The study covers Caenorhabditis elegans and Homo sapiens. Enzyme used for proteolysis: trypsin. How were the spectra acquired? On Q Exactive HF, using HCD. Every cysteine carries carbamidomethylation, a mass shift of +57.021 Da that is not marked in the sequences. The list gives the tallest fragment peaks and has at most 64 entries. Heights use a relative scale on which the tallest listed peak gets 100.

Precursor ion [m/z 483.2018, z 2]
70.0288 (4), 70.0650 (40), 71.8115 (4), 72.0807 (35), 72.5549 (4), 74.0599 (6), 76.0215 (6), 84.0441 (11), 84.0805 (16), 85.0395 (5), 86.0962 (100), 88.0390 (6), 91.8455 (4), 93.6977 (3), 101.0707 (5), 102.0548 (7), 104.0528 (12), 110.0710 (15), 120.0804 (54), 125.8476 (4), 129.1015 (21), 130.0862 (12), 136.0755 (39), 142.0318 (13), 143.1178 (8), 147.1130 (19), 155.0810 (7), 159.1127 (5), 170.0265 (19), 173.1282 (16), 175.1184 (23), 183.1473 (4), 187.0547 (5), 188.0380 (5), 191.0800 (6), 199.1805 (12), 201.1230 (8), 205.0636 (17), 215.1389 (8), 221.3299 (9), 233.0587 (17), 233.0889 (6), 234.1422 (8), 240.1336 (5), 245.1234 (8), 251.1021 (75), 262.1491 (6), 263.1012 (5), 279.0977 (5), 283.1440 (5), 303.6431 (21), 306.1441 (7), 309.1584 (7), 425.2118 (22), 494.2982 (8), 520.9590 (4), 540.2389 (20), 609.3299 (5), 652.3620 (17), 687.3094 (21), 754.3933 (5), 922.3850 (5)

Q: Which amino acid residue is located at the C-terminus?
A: Arginine, symbol R.

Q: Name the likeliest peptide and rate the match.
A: DYFDYSR, probability 98%

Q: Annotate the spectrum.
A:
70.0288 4 none
70.0650 40 none
71.8115 4 none
72.0807 35 none
72.5549 4 none
74.0599 6 none
76.0215 6 none
84.0441 11 none
84.0805 16 none
85.0395 5 none
86.0962 100 none
88.0390 6 a1
91.8455 4 none
93.6977 3 none
101.0707 5 none
102.0548 7 none
104.0528 12 none
110.0710 15 none
120.0804 54 immonium F
125.8476 4 none
129.1015 21 none
130.0862 12 none
136.0755 39 immonium Y
142.0318 13 none
143.1178 8 none
147.1130 19 none
155.0810 7 none
159.1127 5 none
170.0265 19 none
173.1282 16 none
175.1184 23 y1
183.1473 4 none
187.0547 5 none
188.0380 5 none
191.0800 6 none
199.1805 12 none
201.1230 8 none
205.0636 17 none
215.1389 8 none
221.3299 9 none
233.0587 17 none
233.0889 6 none
234.1422 8 none
240.1336 5 none
245.1234 8 y2-NH3
251.1021 75 a2
262.1491 6 y2
263.1012 5 none
279.0977 5 b2
283.1440 5 none
303.6431 21 none
306.1441 7 none
309.1584 7 none
425.2118 22 y3
494.2982 8 none
520.9590 4 none
540.2389 20 y4
609.3299 5 none
652.3620 17 none
687.3094 21 y5
754.3933 5 none
922.3850 5 none

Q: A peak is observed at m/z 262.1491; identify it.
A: The ion observed at m/z 262.1491 is y2. It represents the last 2 residues (SR), charge 1+.

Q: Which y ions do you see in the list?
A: y1, y2, y3, y4 and y5.